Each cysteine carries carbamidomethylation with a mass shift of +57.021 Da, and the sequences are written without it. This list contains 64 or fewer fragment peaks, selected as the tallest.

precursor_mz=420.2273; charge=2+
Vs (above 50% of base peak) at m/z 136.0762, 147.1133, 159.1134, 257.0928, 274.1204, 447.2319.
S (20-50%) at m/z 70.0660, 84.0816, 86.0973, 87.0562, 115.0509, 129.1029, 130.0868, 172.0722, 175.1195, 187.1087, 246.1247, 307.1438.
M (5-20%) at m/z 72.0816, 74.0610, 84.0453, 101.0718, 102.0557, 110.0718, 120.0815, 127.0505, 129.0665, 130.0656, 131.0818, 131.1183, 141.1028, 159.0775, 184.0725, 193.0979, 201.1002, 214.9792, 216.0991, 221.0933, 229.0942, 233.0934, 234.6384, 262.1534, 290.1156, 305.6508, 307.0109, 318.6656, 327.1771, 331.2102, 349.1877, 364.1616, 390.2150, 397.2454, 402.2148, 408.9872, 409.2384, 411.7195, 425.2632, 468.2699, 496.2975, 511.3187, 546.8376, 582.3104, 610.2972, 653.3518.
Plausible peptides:
1) SVANHGVR - 98%
Modifications: none | Precursor error: -1.1 ppm | Bond coverage: 5 of 7 | Protein match: Ribosomal protein S6 (Esi_0037_0008, D8LLJ6) | Measured neutral mass: 838.440 Da
Fragment matches:
| m/z | ion |
|---|---|
| 72.0816 | imm. V |
| 87.0562 | imm. N |
| 110.0718 | imm. H |
| 159.1134 | a2 |
| 175.1195 | y1 |
| 187.1087 | b2 |
| 234.6384 | y4++ |
| 246.1247 | b5-H2O++ |
| 318.6656 | y6-NH3++ |
| 327.1771 | y6++ |
| 331.2102 | y3 |
| 411.7195 | prec-NH3++ |
| 468.2699 | y4 |
| 582.3104 | y5 |
| 653.3518 | y6 |
Another precursor seems to contribute: GGGGYGQSR, 2+, precursor 419.69. Ions: b2 115.0509, b3 172.0722, b4 229.0942, y2 262.1534, y4 447.2319, y5 610.2972

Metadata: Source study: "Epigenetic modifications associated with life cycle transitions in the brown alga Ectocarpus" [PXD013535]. The sample is from Ectocarpus siliculosus. Proteolysis: trypsin. Spectra were recorded on Q Exactive HF-X using HCD fragmentation.